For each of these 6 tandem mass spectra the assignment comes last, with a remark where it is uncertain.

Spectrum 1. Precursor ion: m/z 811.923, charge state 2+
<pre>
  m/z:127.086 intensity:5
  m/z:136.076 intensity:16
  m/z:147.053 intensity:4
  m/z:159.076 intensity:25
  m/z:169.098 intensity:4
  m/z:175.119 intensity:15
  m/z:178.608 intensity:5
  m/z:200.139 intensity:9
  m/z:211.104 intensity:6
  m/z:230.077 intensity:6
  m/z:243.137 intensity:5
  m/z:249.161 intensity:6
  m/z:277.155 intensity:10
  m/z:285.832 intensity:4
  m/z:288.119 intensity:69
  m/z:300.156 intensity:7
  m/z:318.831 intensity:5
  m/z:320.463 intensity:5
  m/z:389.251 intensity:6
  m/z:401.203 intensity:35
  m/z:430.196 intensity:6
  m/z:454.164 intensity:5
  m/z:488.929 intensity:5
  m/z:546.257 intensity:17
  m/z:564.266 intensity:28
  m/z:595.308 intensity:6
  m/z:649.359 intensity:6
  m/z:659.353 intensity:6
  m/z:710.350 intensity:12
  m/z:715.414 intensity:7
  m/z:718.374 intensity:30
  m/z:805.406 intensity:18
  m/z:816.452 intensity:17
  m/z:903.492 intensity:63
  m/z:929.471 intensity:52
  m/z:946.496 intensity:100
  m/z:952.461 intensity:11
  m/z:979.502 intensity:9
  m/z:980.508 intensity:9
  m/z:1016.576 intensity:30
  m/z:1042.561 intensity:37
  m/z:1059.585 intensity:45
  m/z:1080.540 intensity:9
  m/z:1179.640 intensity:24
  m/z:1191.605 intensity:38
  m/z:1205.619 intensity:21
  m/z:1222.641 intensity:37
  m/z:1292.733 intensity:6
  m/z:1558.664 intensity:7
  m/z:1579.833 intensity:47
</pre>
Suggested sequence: TGELYIGK[Carbamyl]EEATLR
How sure: 90%
Alternatives: none
Chemical formula: C70H115N19O25; Explained intensity: 59%; Observed mass: 1621.831 Da
What each peak is:
946.496 → y8
288.119 → b3
929.471 → y8-NH3
1059.585 → y9
1042.561 → y9-NH3
1222.641 → y10
401.203 → b4
718.374 → y6
564.266 → b5
159.076 → b2
1205.619 → y10-NH3
546.257 → b5-H2O
136.076 → imm Y
175.119 → y1
277.155 → int. LY
300.156 → int. GEL
430.196 → int. K[Carbamyl]EE
249.161 → int. LY-CO
389.251 → y3

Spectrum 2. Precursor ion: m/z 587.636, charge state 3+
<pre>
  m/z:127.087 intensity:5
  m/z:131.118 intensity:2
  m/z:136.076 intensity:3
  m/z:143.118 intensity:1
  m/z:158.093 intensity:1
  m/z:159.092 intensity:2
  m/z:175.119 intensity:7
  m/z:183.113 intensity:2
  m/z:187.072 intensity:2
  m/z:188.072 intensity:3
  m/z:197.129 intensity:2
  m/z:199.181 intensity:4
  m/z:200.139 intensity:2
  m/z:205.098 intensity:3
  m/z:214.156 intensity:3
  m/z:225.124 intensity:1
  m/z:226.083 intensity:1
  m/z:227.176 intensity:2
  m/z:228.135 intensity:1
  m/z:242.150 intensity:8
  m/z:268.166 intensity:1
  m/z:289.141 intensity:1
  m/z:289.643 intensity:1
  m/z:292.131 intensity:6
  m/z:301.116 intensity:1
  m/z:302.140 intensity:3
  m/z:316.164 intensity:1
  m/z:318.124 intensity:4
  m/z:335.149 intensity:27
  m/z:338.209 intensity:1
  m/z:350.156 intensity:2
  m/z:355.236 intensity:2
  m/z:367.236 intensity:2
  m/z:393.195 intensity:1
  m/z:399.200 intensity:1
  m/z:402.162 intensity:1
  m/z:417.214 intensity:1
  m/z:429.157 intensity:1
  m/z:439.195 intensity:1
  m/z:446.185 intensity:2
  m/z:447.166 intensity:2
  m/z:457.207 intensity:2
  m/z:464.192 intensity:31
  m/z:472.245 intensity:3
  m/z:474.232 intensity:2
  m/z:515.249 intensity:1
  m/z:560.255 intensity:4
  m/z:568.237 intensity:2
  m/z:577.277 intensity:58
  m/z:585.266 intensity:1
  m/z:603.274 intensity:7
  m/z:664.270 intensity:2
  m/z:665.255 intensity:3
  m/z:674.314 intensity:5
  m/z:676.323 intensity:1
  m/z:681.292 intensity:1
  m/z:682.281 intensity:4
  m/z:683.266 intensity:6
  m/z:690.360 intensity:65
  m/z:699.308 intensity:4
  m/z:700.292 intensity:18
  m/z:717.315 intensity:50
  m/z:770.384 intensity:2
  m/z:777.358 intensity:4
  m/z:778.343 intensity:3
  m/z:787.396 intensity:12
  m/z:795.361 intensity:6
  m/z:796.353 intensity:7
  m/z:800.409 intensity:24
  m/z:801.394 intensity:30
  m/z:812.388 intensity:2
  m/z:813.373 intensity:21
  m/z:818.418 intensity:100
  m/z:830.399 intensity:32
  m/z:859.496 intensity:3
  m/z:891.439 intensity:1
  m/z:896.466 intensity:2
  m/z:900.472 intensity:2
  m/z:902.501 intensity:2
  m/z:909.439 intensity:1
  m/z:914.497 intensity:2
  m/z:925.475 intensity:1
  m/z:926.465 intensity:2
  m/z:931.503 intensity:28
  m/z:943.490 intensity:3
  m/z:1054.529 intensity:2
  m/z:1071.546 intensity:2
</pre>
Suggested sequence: [Carbamyl]-KGSTGENLLQLLEC[Carbamidomethyl]R
How sure: 85%
Alternatives: none
Chemical formula: C72H125N23O26S; Explained intensity: 83%; From protein: Small ribosomal subunit protein uS4 (rpsD, O52759); Organism: Pseudomonas aeruginosa; Observed mass: 1759.886 Da
What each peak is:
818.418 → y6
690.360 → y5
577.277 → y4
717.315 → b7
830.399 → b8
464.192 → y3
801.394 → y6-NH3
931.503 → y7
335.149 → y2
800.409 → y6-H2O
813.373 → b8-NH3
700.292 → b7-NH3
242.150 → int. LQ
603.274 → b6
175.119 → y1
560.255 → y4-NH3
318.124 → y2-NH3
199.181 → int. LL-CO
699.308 → b7-H2O
214.156 → int. LQ-CO
943.490 → b9
302.140 → b6++
472.245 → b9++
1071.546 → b10
227.176 → int. LL
812.388 → b8-H2O
457.207 → b5-NH3
200.139 → int. NL-CO
350.156 → b7-H2O++
447.166 → y3-NH3
474.232 → b5
926.465 → b9-NH3
187.072 → int. GE
446.185 → y3-H2O
355.236 → int. LLQ
158.093 → y1-NH3
417.214 → b4
585.266 → b6-H2O
925.475 → b9-H2O
316.164 → b3
301.116 → int. GEN
289.141 → y4++
228.135 → int. NL
402.162 → int. TGEN
399.200 → b4-H2O

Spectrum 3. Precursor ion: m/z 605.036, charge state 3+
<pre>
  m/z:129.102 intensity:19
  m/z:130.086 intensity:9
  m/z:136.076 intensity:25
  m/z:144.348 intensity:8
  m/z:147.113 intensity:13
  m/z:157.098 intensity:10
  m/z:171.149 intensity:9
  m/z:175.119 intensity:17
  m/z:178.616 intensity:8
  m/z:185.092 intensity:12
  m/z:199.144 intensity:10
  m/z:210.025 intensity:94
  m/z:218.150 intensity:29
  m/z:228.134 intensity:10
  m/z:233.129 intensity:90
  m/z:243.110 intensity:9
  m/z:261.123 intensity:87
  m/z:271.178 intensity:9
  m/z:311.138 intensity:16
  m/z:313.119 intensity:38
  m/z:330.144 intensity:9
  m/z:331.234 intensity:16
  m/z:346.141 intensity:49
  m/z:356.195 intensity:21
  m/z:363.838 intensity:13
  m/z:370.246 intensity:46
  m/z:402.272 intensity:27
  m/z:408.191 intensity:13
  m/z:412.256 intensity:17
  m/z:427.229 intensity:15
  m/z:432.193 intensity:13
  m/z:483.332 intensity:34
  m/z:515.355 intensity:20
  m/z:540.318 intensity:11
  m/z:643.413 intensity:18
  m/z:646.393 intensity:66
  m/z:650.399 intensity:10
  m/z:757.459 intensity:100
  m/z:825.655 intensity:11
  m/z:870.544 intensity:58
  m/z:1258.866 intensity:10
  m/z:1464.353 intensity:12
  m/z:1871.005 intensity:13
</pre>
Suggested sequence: VVK[Carbamyl]LYPSILNQIAIAK
How sure: 90%
Alternatives: none
Chemical formula: C85H145N21O22; Explained intensity: 68%; Observed mass: 1812.086 Da
What each peak is:
757.459 → y7
233.129 → int. YP-CO
261.123 → int. YP
646.393 → b5
870.544 → y8
370.246 → b3
483.332 → b4
218.150 → y2
402.272 → y4
136.076 → imm Y
356.195 → int. LNQ
515.355 → y5
129.102 → y1-H2O
643.413 → y6
331.234 → y3
427.229 → int. NQIA
147.113 → y1
185.092 → int. PS
199.144 → b2
228.134 → int. LN
157.098 → int. PS-CO
130.086 → y1-NH3
171.149 → a2
243.110 → int. NQ
271.178 → int. VK[Carbamyl]

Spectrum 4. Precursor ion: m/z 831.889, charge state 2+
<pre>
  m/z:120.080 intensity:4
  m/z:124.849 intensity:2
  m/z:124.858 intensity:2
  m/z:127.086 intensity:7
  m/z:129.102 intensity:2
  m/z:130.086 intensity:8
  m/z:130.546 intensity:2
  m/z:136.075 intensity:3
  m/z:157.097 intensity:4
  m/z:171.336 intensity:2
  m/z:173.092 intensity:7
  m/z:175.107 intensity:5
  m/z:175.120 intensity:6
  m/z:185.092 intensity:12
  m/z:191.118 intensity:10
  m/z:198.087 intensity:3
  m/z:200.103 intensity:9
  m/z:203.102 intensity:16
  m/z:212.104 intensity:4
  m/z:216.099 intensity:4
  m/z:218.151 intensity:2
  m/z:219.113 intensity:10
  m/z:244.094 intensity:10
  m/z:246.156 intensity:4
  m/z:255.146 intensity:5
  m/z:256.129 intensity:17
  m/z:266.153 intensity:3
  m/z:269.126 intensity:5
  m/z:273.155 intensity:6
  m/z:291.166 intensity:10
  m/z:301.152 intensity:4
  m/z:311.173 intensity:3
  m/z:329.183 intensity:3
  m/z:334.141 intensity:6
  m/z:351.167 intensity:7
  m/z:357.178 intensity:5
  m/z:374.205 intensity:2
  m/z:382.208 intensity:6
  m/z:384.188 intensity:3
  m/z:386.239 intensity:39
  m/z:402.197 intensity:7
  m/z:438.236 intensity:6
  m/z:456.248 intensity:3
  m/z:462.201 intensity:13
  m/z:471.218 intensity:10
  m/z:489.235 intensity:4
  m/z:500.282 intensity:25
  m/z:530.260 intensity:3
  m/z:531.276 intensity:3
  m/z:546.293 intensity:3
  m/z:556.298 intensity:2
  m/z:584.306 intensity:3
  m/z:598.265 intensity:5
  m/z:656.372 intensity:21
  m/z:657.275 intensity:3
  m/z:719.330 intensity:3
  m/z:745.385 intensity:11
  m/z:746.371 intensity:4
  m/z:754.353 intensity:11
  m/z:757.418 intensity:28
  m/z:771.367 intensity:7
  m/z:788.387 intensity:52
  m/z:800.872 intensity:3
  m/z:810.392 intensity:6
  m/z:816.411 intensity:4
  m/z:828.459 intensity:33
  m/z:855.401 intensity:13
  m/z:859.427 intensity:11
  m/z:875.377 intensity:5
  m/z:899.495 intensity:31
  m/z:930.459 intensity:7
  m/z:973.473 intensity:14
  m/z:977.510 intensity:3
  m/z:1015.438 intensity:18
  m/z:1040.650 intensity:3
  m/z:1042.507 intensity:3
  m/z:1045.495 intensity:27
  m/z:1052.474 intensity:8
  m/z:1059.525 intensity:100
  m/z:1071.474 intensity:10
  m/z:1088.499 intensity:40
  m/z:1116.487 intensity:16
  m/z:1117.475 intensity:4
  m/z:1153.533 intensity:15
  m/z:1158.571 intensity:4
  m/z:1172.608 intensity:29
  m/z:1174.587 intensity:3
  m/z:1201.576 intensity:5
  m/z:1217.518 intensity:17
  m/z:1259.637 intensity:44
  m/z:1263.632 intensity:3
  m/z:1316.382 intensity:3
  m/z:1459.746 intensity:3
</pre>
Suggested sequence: no reliable match
Observed mass: 1661.763 Da

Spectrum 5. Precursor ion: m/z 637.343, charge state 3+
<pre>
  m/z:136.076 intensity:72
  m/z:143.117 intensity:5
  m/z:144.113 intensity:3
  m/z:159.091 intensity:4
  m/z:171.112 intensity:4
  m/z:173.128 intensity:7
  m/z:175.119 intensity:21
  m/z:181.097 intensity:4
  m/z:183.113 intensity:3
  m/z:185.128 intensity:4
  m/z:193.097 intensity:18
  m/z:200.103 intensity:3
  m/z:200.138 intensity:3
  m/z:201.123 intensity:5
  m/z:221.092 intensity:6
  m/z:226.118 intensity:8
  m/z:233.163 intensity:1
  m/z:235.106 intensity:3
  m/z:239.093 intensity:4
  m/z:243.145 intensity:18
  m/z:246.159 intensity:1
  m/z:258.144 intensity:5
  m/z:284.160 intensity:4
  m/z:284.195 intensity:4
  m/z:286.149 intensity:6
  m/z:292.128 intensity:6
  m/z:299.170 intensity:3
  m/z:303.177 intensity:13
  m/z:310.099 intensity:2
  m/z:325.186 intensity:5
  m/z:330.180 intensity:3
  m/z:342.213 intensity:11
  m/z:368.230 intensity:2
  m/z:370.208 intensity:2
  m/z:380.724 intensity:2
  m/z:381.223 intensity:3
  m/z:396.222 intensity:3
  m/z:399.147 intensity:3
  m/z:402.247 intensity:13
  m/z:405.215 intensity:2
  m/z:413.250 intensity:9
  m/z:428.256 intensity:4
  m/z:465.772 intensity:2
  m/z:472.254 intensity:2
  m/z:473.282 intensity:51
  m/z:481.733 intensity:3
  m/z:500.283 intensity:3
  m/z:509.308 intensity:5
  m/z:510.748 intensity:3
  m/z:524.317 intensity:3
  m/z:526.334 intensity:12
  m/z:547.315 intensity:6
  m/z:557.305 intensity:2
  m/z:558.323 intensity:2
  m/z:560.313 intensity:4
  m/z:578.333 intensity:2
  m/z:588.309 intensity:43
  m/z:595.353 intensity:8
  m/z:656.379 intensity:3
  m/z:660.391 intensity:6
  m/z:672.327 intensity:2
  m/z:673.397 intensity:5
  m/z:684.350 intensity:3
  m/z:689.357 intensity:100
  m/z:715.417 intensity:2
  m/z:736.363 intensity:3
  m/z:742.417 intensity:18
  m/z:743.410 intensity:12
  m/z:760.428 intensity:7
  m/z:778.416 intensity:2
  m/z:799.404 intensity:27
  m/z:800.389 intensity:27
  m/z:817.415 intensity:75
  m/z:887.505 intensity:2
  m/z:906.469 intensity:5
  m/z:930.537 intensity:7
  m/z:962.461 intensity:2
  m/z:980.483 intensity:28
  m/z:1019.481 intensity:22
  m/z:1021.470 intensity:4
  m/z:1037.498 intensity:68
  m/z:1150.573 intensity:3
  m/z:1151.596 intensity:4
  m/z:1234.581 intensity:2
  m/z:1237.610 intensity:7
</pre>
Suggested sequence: AK[Carbamyl]VALFSLGYQTDAVQR
How sure: 70%
Alternatives: [Carbamyl]-AKVALFSLGYQTDAVQR, 15%
Observed mass: 1909.007 Da
What each peak is, assuming the first:
689.357 → y6
817.415 → y7
136.076 → imm Y
1037.498 → y9
473.282 → y4
588.309 → y5
980.483 → y8
799.404 → y7-H2O
800.389 → y7-NH3
1019.481 → y9-H2O
175.119 → y1
742.417 → b7-H2O
193.097 → int. GY-CO
243.145 → b2
303.177 → y2
402.247 → y3
743.410 → b7-NH3
526.334 → b5
342.213 → b3
413.250 → b4
226.118 → b2-NH3
173.128 → int. SL-CO
760.428 → b7
930.537 → b9
1237.610 → y11
292.128 → int. YQ
286.149 → y2-NH3
221.092 → int. GY
673.397 → b6
258.144 → int. SLG
201.123 → int. SL
143.117 → int. VA-CO
325.186 → b3-NH3
509.308 → b5-NH3
171.112 → int. VA
185.128 → int. AL
428.256 → b8-H2O++
284.195 → int. VAL
481.733 → y8-H2O++
183.113 → int. SL-H2O
396.222 → b4-NH3
299.170 → int. AVQ
235.106 → int. FS
1150.573 → y10
656.379 → b6-NH3
405.215 → int. FSLG
962.461 → y8-H2O
465.772 → b9++
672.327 → y6-NH3
380.724 → b7++

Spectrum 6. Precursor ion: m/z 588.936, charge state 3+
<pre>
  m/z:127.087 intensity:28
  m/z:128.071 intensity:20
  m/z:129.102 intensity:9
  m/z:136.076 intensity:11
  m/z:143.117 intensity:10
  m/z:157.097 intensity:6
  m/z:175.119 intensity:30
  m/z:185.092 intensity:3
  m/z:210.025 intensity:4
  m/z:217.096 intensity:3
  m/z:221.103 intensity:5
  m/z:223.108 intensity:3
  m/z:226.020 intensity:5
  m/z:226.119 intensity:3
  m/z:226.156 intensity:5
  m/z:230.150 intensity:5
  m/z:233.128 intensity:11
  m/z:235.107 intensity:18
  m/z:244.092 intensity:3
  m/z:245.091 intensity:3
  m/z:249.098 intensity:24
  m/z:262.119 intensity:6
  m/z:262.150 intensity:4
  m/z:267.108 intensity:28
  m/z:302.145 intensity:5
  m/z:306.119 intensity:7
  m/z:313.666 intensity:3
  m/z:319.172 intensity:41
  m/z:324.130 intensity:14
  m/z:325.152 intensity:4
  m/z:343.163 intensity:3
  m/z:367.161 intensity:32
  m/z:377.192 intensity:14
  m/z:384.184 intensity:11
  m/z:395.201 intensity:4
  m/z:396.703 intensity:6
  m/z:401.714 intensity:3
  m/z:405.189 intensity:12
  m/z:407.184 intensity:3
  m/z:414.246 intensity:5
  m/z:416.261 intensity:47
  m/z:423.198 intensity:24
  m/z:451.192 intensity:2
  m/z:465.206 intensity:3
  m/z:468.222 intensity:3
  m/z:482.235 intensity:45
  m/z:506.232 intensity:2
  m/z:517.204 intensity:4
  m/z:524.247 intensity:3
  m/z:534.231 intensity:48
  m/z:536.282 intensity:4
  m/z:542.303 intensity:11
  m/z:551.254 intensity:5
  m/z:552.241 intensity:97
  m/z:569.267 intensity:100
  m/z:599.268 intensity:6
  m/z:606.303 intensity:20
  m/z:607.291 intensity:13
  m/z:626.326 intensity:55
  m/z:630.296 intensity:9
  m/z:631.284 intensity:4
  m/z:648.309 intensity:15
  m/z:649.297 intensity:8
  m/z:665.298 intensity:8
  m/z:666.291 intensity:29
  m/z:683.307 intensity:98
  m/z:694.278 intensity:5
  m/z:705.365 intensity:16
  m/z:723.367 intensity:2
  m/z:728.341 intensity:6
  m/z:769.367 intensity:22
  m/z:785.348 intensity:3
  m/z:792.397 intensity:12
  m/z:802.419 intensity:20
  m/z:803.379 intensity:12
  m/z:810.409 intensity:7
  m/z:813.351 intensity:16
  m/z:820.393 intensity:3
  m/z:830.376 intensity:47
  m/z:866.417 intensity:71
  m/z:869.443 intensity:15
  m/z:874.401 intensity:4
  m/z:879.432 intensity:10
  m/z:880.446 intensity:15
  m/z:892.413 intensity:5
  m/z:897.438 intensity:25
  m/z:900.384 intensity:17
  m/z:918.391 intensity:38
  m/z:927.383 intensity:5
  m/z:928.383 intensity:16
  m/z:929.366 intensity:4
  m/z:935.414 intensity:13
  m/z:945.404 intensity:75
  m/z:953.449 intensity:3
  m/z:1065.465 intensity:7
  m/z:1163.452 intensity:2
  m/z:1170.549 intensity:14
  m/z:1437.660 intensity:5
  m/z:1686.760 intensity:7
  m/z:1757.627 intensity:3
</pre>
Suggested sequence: EHGVEPK[Carbamyl]DFNSYGSR
How sure: 90%
Alternatives: none
Chemical formula: C75H109N23O27; Explained intensity: 58%; From protein: Aconitate hydratase A (acnA, Q9I3F5); Organism: Pseudomonas aeruginosa; Observed mass: 1763.786 Da
What each peak is:
569.267 → y5
683.307 → y6
552.241 → b5
945.404 → y8
534.231 → b5-H2O
830.376 → y7
482.235 → y4
319.172 → y3
918.391 → b8-NH3
175.119 → y1
666.291 → y6-NH3
267.108 → b2
423.198 → b4
249.098 → b2-H2O
813.351 → y7-NH3
928.383 → y8-NH3
324.130 → b3
935.414 → b8
405.189 → b4-H2O
792.397 → a7
136.076 → imm Y
384.184 → int. PK[Carbamyl]D
129.102 → int. GV-CO
649.297 → b6
665.298 → y6-H2O
1065.465 → b9-NH3
306.119 → b3-H2O
262.119 → int. FN
157.097 → int. GV
551.254 → y5-H2O
927.383 → y8-H2O
302.145 → y3-NH3
395.201 → a4
262.150 → y2
631.284 → b6-H2O
325.152 → b6++
524.247 → a5
407.184 → y7-NH3++
465.206 → y4-NH3
820.393 → b7

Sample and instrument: The origin of the sample is Pseudomonas aeruginosa BWHPSA046. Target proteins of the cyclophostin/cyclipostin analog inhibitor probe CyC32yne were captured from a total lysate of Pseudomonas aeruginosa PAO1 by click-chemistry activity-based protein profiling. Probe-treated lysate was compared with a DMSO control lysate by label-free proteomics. Digest: trypsin. The data come from Q Exactive Plus. Peaks come from MaxQuant's processed lists, in which most multiply charged fragments are given as 1+.